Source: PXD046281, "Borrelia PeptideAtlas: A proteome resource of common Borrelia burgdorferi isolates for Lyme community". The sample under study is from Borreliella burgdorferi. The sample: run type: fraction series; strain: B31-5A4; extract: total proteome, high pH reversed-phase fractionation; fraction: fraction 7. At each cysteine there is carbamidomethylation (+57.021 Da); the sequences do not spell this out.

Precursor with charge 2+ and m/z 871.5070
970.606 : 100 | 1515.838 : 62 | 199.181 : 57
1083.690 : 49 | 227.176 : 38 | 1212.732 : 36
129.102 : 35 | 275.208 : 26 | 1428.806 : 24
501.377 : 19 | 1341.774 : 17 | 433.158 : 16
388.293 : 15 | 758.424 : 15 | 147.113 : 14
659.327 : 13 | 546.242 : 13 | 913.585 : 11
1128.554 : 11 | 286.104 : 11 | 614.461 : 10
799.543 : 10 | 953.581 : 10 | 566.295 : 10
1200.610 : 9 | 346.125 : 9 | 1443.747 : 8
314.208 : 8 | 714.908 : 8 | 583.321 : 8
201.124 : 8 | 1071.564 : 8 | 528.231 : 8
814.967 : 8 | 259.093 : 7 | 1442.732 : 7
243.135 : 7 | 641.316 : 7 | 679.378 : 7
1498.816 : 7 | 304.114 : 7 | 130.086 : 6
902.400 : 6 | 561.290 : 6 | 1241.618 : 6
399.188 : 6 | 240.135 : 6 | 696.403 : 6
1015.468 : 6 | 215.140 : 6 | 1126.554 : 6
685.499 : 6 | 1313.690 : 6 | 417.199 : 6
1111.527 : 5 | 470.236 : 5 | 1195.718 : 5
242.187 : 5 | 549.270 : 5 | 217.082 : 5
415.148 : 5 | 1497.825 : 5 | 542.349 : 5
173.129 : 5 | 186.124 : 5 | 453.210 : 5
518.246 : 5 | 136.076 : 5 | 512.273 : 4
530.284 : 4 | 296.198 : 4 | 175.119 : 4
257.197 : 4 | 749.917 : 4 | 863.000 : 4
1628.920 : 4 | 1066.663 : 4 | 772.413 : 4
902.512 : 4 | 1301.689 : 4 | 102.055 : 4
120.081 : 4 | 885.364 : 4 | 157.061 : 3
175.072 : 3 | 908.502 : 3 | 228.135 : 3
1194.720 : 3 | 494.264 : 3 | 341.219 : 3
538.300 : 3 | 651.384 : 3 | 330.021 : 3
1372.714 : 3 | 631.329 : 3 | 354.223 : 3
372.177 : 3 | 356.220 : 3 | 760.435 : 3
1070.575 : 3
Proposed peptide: no confident match